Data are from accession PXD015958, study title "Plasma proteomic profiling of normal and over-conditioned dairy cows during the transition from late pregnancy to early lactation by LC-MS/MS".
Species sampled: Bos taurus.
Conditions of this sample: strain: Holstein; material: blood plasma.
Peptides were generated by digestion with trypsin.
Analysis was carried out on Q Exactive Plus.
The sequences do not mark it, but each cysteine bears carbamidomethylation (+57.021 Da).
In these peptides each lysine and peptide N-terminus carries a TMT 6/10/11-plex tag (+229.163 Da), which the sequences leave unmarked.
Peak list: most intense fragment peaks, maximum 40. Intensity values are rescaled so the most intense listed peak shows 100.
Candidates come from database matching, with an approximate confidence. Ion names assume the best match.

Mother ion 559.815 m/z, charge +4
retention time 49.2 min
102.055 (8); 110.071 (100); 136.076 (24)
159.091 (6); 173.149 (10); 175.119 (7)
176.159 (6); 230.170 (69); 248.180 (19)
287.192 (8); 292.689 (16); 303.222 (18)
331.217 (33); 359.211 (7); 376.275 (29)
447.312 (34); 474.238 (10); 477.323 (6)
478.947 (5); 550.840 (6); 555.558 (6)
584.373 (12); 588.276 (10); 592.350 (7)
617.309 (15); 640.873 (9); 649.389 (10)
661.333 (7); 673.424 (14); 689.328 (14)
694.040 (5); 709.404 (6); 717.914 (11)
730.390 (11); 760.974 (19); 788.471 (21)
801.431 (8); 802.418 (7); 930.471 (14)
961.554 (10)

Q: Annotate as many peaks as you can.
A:
175.12: y1
649.39: y8++
717.91: y9++
478.95: y9+++
359.21: b1
474.24: b2
588.28: b3
689.33: b4
802.42: b5
640.87: y8-NH3++
709.40: y9-NH3++
331.22: a1
661.33: a4
555.56: prec-NH3++++
102.06: immonium E
110.07: immonium H
159.09: immonium W
230.17: whole tag

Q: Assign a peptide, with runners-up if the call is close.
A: EDNTIHWTRPQKPR [99%]
Probable second peptide in the scan: EGGGSLAEYHAK (3+), giving y1 376.28, y2 447.31, y3 584.37, b5 617.31, b6 730.39, b7 801.43, b8 930.47